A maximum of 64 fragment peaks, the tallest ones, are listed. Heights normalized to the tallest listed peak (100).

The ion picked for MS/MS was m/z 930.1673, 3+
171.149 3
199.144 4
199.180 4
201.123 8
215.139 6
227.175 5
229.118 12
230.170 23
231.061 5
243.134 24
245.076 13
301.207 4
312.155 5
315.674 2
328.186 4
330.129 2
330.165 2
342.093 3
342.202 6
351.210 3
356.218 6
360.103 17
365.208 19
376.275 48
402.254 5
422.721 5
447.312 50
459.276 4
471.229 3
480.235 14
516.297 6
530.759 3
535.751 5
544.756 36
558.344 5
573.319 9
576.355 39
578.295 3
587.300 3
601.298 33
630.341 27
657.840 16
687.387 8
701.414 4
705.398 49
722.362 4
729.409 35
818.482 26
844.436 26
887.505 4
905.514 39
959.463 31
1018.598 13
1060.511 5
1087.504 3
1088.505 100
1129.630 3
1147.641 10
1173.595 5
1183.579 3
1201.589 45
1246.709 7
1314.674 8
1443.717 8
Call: (+229.16)-ATGGGGVDDEIIEVVELSLEEAK(+229.16)
Match confidence: very strong
Alternative assignments: none in contention
Mods: a TMT 6/10/11-plex tag on the N-terminus and a TMT 6/10/11-plex tag on K23 | Theoretical neutral mass: 2787.4795 Da | Backbone bonds with an ion: 22 of 22 | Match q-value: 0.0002 | Neutral mass: 2787.480 Da | Order not shown by the fragments: none
Labelled peaks:
| m/z | ion |
|---|---|
| 171.15 | int VV-CO |
| 199.14 | int VV |
| 199.18 | int II-CO |
| 201.12 | int LS |
| 215.14 | int EI-CO |
| 227.18 | int II |
| 229.12 | int EV |
| 230.17 | cleaved tag |
| 231.06 | int DD |
| 243.13 | int EI |
| 245.08 | int DE |
| 301.21 | b1 |
| 312.16 | int ELS-H2O |
| 328.19 | int EVV |
| 330.13 | int VDD |
| 330.17 | int ELS |
| 342.09 | int DDE-H2O |
| 342.20 | int IEV |
| 356.22 | int EII |
| 360.10 | int DDE |
| 376.28 | y1 |
| 402.25 | b2 |
| 447.31 | y2 |
| 459.28 | b3 |
| 516.30 | b4 |
| 558.34 | y3-H2O |
| 573.32 | b5 |
| 576.36 | y3 |
| 630.34 | b6 |
| 687.39 | y4-H2O |
| 701.41 | a7 |
| 705.40 | y4 |
| 729.41 | b7 |
| 818.48 | y5 |
| 844.44 | b8 |
| 887.51 | y6-H2O |
| 905.51 | y6 |
| 959.46 | b9 |
| 1018.60 | y7 |
| 1060.51 | a10 |
| 1088.51 | b10 |
| 1129.63 | y8-H2O |
| 1147.64 | y8 |
| 1173.60 | a11 |
| 1183.58 | b11-H2O |
| 1201.59 | b11 |
| 1246.71 | y9 |
| 1314.67 | b12 |
| 1443.72 | b13 |

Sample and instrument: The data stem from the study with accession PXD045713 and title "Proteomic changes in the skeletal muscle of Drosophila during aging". This sample is of Drosophila melanogaster origin. Thoraces (50 per sample) homogenised in 8 M urea, LysC/trypsin digestion, TMT 10-plex labelling, pooled, basic pH reverse-phase fractionation, acidic pH C18 nanoLC-MS/MS on Orbitrap Fusion, data-dependent HCD. Sample conditions: run type: fraction series; strain: w1118; material: thorax (skeletal muscle), male; mixed conditions: age 1 week and 8 weeks; fraction: 1. Digestion enzyme: trypsin. For these measurements the instrument was Orbitrap Fusion and fragmentation was done by HCD.